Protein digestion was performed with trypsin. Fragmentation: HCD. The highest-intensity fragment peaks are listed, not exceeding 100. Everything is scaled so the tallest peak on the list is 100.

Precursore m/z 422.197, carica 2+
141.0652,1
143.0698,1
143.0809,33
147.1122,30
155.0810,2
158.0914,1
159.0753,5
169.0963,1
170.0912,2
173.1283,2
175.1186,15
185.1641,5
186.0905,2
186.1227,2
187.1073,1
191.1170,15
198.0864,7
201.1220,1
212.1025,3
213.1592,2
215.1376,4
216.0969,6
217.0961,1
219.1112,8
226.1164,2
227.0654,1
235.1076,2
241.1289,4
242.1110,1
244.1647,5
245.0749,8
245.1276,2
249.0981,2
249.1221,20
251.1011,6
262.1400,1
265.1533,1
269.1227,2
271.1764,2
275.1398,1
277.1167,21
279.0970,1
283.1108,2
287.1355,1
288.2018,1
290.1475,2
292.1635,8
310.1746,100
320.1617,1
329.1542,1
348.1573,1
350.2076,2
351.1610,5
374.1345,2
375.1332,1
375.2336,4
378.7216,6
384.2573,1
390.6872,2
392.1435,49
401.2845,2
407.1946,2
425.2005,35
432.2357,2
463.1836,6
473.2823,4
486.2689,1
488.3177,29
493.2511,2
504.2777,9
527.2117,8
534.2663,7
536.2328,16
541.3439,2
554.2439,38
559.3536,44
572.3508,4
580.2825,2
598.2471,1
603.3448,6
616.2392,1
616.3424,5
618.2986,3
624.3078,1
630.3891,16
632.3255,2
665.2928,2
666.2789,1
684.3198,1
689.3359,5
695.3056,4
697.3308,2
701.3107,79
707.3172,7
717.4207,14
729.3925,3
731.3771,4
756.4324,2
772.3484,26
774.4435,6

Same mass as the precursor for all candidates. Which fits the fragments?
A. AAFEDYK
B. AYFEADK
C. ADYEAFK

Answer: A, AAFEDYK.

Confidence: almost certain
Peak annotations:
m/z 310.17: y2
m/z 701.31: y5
m/z 392.14: int. FED
m/z 554.24: y4
m/z 425.20: y3
m/z 143.08: b2
m/z 147.11: y1
m/z 772.35: y6
m/z 277.12: int. FE
m/z 249.12: int. FE-CO
m/z 536.23: y4-H2O
m/z 191.12: int. AF-CO
m/z 292.16: y2-H2O
m/z 245.07: int. ED
m/z 219.11: int. AF
m/z 463.18: int. AFED
m/z 251.10: int. DY-CO
m/z 351.16: y5^2
m/z 407.19: y3-H2O
m/z 374.13: int. FED-H2O
m/z 290.15: b3
m/z 227.07: int. ED-H2O
m/z 279.10: int. DY